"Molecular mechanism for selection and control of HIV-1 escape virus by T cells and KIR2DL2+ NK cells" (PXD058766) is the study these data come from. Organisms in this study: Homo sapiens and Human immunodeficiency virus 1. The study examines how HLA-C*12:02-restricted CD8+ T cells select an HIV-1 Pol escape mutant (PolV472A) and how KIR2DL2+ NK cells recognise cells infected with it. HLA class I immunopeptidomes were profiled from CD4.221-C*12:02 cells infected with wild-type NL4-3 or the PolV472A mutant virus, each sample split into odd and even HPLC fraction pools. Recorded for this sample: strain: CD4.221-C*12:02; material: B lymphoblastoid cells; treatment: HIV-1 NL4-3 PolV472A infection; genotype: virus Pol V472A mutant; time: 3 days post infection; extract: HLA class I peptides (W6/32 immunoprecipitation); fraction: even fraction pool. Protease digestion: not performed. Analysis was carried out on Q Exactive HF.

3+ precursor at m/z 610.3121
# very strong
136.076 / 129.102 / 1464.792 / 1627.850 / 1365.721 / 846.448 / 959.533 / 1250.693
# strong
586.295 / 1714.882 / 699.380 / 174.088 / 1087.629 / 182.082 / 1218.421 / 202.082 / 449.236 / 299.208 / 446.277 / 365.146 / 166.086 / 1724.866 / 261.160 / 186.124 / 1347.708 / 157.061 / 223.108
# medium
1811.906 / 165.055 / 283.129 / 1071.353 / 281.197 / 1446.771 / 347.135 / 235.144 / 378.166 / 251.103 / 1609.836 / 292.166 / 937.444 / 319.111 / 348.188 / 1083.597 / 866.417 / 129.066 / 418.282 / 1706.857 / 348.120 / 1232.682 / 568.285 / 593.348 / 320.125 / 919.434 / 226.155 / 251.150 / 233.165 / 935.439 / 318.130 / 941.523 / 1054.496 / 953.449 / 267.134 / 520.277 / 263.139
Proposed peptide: NSYVDYKIFLHTNSK (99%)
PTMs: none
Calculated mass: 1827.9155 Da
Mass error: -0.6 ppm
Matched intensity: 75%
Bond coverage: 12 of 14
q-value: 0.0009
From protein: Sorting nexin-11 (SNX11, Q9Y5W9)
Location: 33-47
Order taken from the database: N13-K15
Peak assignments:
- 348.188: y3
- 449.236: y4
- 586.295: y5
- 699.380: y6
- 846.448: y7
- 959.533: y8
- 1087.629: y9
- 1250.693: y10
- 1365.721: y11
- 1464.792: y12
- 1627.850: y13
- 1714.882: y14
- 202.082: b2
- 365.146: b3
- 129.102: y1-H2O
- 166.086: y3-NH3(2+)
- 568.285: y5-H2O
- 941.523: y8-H2O
- 1232.682: y10-H2O
- 1347.708: y11-H2O
- 1446.771: y12-H2O
- 1609.836: y13-H2O
- 347.135: b3-H2O
- 348.120: b3-NH3
- 174.088: a2
- 223.108: SY-CO internal
- 233.165: IF-CO internal
- 235.144: YV-CO internal
- 251.103: SY internal
- 251.150: LH internal
- 261.160: IF internal
- 263.139: YV internal
- 292.166: YK internal
- 378.166: YVD internal
- 520.277: DYKI internal
- 136.076: immonium Y